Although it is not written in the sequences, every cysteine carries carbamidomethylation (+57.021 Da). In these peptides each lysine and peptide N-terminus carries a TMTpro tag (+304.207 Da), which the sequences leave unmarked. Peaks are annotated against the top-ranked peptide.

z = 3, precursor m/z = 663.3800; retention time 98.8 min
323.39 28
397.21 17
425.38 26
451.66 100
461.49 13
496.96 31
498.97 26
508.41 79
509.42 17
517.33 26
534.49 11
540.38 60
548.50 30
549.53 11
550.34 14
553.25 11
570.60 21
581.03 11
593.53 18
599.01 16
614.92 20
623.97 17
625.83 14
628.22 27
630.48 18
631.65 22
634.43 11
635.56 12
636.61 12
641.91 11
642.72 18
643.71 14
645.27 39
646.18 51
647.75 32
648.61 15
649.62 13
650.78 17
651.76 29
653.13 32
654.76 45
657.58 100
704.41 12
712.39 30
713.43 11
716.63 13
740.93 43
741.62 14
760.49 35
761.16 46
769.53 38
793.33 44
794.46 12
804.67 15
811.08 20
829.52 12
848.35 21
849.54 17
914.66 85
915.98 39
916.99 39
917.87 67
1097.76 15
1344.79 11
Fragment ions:
508.41  y(2) +GK
645.27  y(3) +H
323.39  y(3)++
425.38  y(5)++ +GF
498.97  y(6)++ +F
534.49  y(7)++ +A
517.33  b(2) +VL
496.96  b(6)++
570.60  b(7)++ +F
740.93  b(10)++ +GFH
769.53  b(11)++ +G
760.49  b(11)-H2O++
793.33  b(4) or y(11)++
657.58  precursor-H2O+++
509.42  y(2) 13C
Candidates:
#1 VLFEQAFGFHGK (99%)
Mods: only the fixed ones | Elemental formula: C83[13C]14H144N18[15N]4O22 | Error: +0.3 ppm | Matched intensity: 32% | Organism: Homo sapiens

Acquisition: Organism: Homo sapiens. Experimental condition: material: cultured cells; health: pancreatic ductal adenocarcinoma (KRAS mutant); extract: total peptides (global proteome); multiplexed conditions: SCH772984 1 uM vs vehicle (DMSO), 1 h and 24 h; fraction: 8. Enzyme: trypsin. Data were collected with CID fragmentation on Orbitrap Fusion Lumos. The fragment scans are low resolution (about ±0.5 m/z).